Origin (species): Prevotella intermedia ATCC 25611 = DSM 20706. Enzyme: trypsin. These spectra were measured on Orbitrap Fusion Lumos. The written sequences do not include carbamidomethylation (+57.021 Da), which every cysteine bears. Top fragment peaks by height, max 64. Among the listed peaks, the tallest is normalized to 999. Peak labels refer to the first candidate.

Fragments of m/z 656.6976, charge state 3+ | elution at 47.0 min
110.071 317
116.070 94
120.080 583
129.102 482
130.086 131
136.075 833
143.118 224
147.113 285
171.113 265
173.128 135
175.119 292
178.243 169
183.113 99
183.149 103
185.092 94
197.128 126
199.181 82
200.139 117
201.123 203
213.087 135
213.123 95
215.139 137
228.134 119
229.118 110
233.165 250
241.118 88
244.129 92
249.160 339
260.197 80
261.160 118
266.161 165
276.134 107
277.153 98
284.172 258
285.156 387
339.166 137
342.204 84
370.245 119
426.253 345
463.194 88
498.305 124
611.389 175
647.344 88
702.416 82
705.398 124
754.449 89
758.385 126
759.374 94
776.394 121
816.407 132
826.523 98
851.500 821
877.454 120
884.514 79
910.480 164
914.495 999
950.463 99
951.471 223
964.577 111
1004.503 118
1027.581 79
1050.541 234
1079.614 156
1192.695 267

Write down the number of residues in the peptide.
It contains 17 residues.

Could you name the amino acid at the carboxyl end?
Lysine, written K.

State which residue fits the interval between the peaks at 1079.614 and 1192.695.
The separation is 113.081, consistent with leucine or isoleucine (L/I) at residue mass 113.084.

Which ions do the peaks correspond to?
y(1) +K: 147.113
y(2) +H: 284.172
y(4) +TL: 498.305
y(5) +L: 611.389
y(6) +E[Methyl]: 754.449
y(7) +P: 851.500
y(7)^2: 426.253
y(8) +I: 964.577
y(9) +D: 1079.614
y(10) +I: 1192.695
b(2) +IY: 277.153
b(7): 776.394
b(9) +ID: 1004.503
y(1)-H2O: 129.102
y(1)-NH3: 130.086
y(2)-H2O: 266.161
b(7)-H2O: 758.385
b(7)-NH3: 759.374
a(2): 249.160
int. IDI: 342.204
int. YGQN: 463.194
int. PE[Methyl]LTLH: 705.398
immonium H: 110.071
immonium Y: 136.075

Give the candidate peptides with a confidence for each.
#1 IYGQNTVIDIPE[Methyl]LTLHK [0.90]

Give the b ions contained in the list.
b2, b7 and b9.

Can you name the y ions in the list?
y1, y2, y4, y5, y6, y7, y8, y9 and y10.

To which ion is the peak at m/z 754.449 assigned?
The peak at m/z 754.449 is the ion y(6), which here means the last 6 residues (ELTLHK), charge 1+.

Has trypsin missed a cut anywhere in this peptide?
It has none.